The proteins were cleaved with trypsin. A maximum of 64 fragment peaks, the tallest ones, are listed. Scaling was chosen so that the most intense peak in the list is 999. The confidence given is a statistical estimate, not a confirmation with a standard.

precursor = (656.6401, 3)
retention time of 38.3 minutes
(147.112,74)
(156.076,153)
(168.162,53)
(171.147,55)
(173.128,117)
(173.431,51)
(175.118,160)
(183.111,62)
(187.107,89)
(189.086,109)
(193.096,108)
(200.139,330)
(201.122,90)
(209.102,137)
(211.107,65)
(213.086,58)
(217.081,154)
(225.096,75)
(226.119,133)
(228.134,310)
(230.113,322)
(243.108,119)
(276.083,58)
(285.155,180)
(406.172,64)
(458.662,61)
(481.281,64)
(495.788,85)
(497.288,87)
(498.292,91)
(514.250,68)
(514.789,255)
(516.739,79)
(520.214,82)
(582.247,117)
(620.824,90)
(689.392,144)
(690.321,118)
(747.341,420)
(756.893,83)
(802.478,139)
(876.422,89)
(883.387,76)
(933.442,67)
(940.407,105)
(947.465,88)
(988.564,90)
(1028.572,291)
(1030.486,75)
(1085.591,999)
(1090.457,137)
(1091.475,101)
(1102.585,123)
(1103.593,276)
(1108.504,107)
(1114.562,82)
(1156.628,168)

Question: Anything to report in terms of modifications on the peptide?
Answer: No, none.

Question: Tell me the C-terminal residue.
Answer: H, that is, histidine.

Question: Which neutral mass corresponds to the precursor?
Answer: It is 1966.898 Da, since (m/z − 1.00728) × 3 gives that value.

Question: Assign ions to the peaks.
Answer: 156.08 (y1) | 189.09 (a2) | 217.08 (b2) | 225.10 (y2-H2O) | 228.13 (IGG internal) | 243.11 (y2) | 285.16 (GIN internal) | 406.17 (y3) | 520.21 (y4) | 582.25 (b5) | 690.32 (y6) | 747.34 (y7) | 876.42 (y17^2+) | 947.47 (y9) | 1030.49 (y10-H2O)

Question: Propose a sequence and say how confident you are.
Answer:
1. SEVEHPGPSTSIGGINYSH	0.99

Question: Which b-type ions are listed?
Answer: b2 and b5.

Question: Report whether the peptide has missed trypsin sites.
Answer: There are none.

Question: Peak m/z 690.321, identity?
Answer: It is y6 at m/z 690.321: the last 6 residues (GINYSH), charge 1+.